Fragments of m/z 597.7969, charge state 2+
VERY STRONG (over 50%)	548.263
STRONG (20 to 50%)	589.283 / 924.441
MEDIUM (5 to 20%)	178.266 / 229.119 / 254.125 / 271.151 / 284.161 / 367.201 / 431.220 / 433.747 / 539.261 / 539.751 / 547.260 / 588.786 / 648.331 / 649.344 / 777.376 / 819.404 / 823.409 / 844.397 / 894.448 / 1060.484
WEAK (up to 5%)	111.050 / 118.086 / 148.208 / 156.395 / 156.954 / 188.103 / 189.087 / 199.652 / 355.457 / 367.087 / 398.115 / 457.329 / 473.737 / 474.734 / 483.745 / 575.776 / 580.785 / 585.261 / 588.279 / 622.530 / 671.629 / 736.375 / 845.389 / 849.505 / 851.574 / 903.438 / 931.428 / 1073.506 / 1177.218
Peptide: NRFEGTRSEV - 0.99
Modified residues: none; Chemical formula: C49H79N17O18; Monoisotopic mass: 1193.5789 Da; Error: +0.3 ppm; Matched intensity: 38%; Backbone bonds with an ion: 6 of 9; Measured neutral mass: 1193.579 Da; Order taken from the database: N1-R2, G5-R7
Matched peaks:
- parent-NH3^2+, 589.283
- y8, 924.441
- parent-H2O^2+, 588.786
- y6, 648.331
- b9^2+, 539.261
- b4, 547.260
- b7^2+, 431.220
- b2-NH3, 254.125
- b2, 271.151
- y7, 777.376
- b7-NH3, 844.397
- y2-H2O, 229.119
- b9-NH3, 1060.484
- y1, 118.086
- b8^2+, 474.734

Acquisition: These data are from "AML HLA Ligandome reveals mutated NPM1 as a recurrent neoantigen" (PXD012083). Origin (species): Homo sapiens. Take into account that no protease digestion was applied to these peptides. The fragmentation method was HCD.